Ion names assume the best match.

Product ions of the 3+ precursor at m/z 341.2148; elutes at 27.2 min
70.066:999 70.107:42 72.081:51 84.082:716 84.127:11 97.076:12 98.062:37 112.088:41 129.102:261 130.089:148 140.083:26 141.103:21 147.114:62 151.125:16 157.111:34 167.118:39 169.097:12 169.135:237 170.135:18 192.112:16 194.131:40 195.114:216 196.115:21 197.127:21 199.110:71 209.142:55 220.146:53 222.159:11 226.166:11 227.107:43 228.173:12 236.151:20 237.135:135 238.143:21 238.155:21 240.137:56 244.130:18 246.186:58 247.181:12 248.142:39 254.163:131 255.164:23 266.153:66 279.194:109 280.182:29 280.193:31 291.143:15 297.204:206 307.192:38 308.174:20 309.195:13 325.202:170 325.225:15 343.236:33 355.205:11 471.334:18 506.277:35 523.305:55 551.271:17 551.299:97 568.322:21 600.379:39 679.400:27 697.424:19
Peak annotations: 147.114 (y1 +K) | 246.186 (y2 +V) | 343.236 (y3 +P) | 471.334 (y4 +K) | 600.379 (y5 +E) | 697.424 (y6 +P) | 254.163 (b2 +RP) | 325.202 (b3 +A) | 551.299 (b5 +PE) | 679.400 (b6 +K) | 129.102 (y1-H2O) | 130.089 (y1-NH3) | 228.173 (y2-H2O) | 325.225 (y3-H2O) | 236.151 (b2-H2O) | 237.135 (b2-NH3) | 307.192 (b3-H2O) | 308.174 (b3-NH3) | 226.166 (a2) | 297.204 (a3) | 523.305 (a5) | 141.103 (PA-CO internal) | 169.097 (PA internal) | 199.110 (PE-CO internal) | 227.107 (PE internal) | 266.153 (PAP internal) | 70.066 (immonium P) | 72.081 (immonium V) | 84.082 (immonium K-NH3) | 112.088 (immonium R-NH3)
Suggested sequence: RPAPEKPVK, 0.99
Molecular formula: C46H80N14O12
Calculated monoisotopic mass: 1020.6080 Da
Intensity explained: 72%
Backbone bonds with an ion: 7 of 8

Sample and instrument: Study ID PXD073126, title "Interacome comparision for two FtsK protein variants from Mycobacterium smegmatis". Taxon: Mycolicibacterium smegmatis MKD8. Experimental condition: material: cell lysate; genotype: N-terminally truncated FtsK-HaloTag (sFtsK-HT); time: exponential phase (OD600 about 0.8); extract: HaloTag affinity pull-down, on-bead tryptic digest. Digested with trypsin. Instrument for these spectra: Synapt XS.